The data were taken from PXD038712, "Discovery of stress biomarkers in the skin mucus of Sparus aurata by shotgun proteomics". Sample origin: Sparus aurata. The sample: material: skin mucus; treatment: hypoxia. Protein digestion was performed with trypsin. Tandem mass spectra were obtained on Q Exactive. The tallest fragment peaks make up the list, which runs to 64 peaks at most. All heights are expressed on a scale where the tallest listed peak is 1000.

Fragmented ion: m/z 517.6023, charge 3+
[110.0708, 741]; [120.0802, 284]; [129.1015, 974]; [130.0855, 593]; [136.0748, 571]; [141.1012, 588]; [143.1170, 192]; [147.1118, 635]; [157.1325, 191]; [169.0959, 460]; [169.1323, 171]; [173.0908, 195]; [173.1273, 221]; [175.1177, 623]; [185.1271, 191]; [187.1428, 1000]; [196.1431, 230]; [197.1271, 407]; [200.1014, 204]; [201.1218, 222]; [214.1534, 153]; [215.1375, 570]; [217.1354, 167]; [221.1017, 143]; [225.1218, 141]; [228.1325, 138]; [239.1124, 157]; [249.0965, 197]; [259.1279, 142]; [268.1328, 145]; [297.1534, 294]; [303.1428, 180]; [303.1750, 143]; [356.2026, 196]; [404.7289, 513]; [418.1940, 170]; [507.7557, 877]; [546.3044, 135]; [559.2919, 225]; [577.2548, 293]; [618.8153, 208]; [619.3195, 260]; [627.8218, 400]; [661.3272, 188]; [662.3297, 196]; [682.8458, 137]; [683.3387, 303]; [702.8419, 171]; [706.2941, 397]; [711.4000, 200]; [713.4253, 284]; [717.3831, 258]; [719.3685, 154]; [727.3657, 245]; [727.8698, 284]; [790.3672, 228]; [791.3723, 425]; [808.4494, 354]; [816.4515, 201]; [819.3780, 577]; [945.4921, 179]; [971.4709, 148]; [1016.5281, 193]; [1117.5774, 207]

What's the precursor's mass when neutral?
Multiplying (m/z − 1.00728) by 3 gives a neutral mass of 1549.785 Da.

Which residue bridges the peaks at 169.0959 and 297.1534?
For a gap of 128.0575, the match is glutamine (Q), with residue mass 128.0586.

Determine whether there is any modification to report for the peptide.
No.

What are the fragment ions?
147.1118 y1 +K | 717.3831 y6 | 816.4515 y7 +V | 945.4921 y8 +E | 1016.5281 y9 +A | 1117.5774 y10 +T | 559.2919 y10++ | 627.8218 y11++ +H | 727.3657 y13++ +AQ | 169.0959 b2 +PA | 297.1534 b3 +Q | 268.1328 b5++ +HT | 702.8419 b13++ | 129.1015 y1-H2O | 130.0855 y1-NH3 | 618.8153 y11-H2O++ | 682.8458 y12-H2O++ | 683.3387 y12-NH3++ | 259.1279 b5-H2O++ | 141.1012 a2 | 110.0708 Imm-H | 619.3195 y11-H2O++ isotope | 727.8698 y13++ isotope

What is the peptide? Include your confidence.
PAQHTAEVGRELDK
Reliability: 99%

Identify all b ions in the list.
b2, b3, b5 and b13.

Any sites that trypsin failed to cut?
Missed sites: 1, after R10.

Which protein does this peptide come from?
Plectin b (LOC115567390, A0A671WSJ2), residues 483 to 496.